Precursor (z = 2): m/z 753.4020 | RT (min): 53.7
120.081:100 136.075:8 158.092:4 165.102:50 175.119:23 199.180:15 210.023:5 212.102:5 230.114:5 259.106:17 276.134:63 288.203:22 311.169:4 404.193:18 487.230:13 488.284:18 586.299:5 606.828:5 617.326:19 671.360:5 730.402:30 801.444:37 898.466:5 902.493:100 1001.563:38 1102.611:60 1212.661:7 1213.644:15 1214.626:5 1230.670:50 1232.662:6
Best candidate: FQQTVTAIEAELR (very high)
Molecular formula: C66H108N18O22
Monoisotopic mass: 1504.7886 Da
Mass error: +0.6 ppm
Matched intensity: 83%
Taxon: Amycolatopsis mediterranei
Observed mass: 1504.789 Da
Residues the ladder does not order: F1-Q2, A7-I8, A10-E11
Peak labels: 120.081 [Imm-F]; 158.092 [y1-NH3]; 175.119 [y1]; 212.102 [int QT-H2O]; 230.114 [int QT]; 259.106 [b2-NH3]; 276.134 [b2]; 288.203 [y2]; 404.193 [b3]; 487.230 [b4-H2O]; 488.284 [y4]; 586.299 [b5-H2O]; 606.828 [y11-H2O 2+]; 617.326 [y5]; 671.360 [y12-NH3 2+]; 801.444 [y7]; 902.493 [y8]; 1001.563 [y9]; 1102.611 [y10]; 1212.661 [y11-H2O]; 1213.644 [y11-NH3]; 1230.670 [y11]

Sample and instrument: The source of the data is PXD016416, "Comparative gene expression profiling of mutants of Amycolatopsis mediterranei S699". Derived from Amycolatopsis mediterranei S699. Conditions of this sample: material: cells. The proteins underwent trypsin digestion. Measured on Q Exactive.